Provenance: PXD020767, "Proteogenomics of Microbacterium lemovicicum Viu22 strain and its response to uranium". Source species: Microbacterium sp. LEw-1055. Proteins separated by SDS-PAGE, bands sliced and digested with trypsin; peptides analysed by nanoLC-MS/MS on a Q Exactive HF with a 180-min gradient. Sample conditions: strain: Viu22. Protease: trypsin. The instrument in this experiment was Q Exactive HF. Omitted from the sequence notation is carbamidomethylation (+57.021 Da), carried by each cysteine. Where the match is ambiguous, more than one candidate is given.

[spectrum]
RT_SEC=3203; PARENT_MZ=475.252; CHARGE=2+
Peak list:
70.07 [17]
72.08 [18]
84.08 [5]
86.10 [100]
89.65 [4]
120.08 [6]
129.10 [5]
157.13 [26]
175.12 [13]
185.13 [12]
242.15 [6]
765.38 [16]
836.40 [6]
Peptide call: IAGMTGMLR
ID confidence: firm, 99%
Other possibilities: n/a
Chemical formula: C39H72N12O11S2 | Share of listed intensity explained: 77% | Backbone bonds with an ion: 4 of 8 | Neutral mass: 948.489 Da | Order not fixed by the main ion series: M4-L8
What each peak is: L/I immonium = 86.10 | a2 = 157.13 | y1 = 175.12 | b2 = 185.13 | b3 = 242.15 | y7 = 765.38 | y8 = 836.40